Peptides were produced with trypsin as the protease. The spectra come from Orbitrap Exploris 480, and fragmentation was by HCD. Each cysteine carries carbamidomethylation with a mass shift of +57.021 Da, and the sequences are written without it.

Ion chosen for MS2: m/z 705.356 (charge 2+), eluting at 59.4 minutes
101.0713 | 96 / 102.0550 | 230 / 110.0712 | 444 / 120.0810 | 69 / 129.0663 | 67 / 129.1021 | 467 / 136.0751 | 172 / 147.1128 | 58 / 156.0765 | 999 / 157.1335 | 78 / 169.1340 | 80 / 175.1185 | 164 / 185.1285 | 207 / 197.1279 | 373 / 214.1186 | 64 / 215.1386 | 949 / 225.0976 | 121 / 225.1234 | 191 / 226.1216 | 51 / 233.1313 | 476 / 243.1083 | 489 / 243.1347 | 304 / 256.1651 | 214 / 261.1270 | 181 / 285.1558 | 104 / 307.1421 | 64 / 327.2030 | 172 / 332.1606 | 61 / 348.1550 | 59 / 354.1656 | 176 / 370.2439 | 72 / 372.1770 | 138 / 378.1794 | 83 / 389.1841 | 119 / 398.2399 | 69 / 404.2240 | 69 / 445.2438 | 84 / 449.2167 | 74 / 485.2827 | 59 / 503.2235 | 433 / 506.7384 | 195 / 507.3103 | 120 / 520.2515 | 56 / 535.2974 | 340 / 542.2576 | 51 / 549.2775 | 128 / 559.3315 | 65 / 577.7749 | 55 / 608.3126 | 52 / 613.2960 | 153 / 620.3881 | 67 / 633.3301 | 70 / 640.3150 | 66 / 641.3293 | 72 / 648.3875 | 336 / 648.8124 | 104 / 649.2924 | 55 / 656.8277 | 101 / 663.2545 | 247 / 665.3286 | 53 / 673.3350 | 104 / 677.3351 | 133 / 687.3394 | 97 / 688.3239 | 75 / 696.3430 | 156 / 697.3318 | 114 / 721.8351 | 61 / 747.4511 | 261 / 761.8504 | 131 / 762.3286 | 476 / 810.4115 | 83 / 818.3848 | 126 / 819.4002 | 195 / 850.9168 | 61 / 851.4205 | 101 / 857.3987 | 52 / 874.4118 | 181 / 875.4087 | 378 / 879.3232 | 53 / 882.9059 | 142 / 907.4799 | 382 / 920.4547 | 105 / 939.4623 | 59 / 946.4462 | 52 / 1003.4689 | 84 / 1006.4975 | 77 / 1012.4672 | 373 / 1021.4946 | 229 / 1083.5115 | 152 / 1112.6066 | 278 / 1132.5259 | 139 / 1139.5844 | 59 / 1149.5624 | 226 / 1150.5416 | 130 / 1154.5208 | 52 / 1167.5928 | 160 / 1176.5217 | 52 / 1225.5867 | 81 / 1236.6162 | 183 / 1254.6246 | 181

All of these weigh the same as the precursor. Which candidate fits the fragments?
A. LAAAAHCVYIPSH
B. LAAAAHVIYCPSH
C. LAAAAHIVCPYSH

Pick C, LAAAAHIVCPYSH.

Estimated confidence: firm
Explained peaks: y_1 at 156.0765, y_2 at 243.1083, y_4 at 503.2235, y_5 at 663.2545, y_6 at 762.3286, y_7 at 875.4087, y_8 at 1012.4672, y_8^2+ at 506.7384, y_9 at 1083.5115, y_9^2+ at 542.2576, y_10^2+ at 577.7749, y_11 at 1225.5867, y_11^2+ at 613.2960, y_12^2+ at 648.8124, b_2 at 185.1285, b_3 at 256.1651, b_4 at 327.2030, b_5 at 398.2399, b_6 at 535.2974, b_7 at 648.3875, b_8 at 747.4511, b_9 at 907.4799, b_11 at 1167.5928, b_12 at 1254.6246, y_2-H2O at 225.0976, y_7-H2O at 857.3987, b_9-H2O^2+ at 445.2438, b_12-H2O at 1236.6162, a_2 at 157.1335, a_5 at 370.2439, a_7 at 620.3881, prec-H2O^2+ at 696.3430, internal AAA at 214.1186, internal AAAA at 285.1558, internal PYS at 348.1550, imm. H at 110.0712, imm. Y at 136.0751